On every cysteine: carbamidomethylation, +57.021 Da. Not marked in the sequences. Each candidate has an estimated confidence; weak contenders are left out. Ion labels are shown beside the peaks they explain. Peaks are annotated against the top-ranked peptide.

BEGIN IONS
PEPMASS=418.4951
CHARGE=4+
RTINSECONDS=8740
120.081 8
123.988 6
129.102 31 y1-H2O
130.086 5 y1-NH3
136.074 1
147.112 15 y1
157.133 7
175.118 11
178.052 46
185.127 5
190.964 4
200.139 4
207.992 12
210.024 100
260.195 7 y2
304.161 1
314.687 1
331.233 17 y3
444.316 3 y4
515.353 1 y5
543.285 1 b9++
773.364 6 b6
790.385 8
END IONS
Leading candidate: RINEEMKIAAAIALK 99%
Modifications: none; Precursor mass error: -2.2 ppm; Matched intensity: 29%; Cleavages seen: 7 of 14; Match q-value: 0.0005; Protein match: NADP-dependent malic enzyme (maeB, Q88CU5); Position in protein: 335-349; Protein's organism: Pseudomonas putida; Residues whose order the peaks leave open: R1-M6, K7-A9

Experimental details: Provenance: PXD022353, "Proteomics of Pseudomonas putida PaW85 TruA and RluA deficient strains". Species: Pseudomonas putida KT2440. The study asks how loss of the tRNA pseudouridine synthases TruA or RluA changes the proteome of Pseudomonas putida, in relation to an elevated mutation frequency. Wild-type, truA deletion and rluA deletion strains were grown in three independent cultures each to mid-log phase and compared by label-free whole-cell proteomics. Sample details: strain: PaW85 (KT2440 isogenic); material: whole cells; genotype: wild type; medium: M9 glucose + casamino acids; time: mid-log phase. Proteins were cut into peptides with trypsin. Tandem mass spectra were obtained on LTQ Orbitrap XL.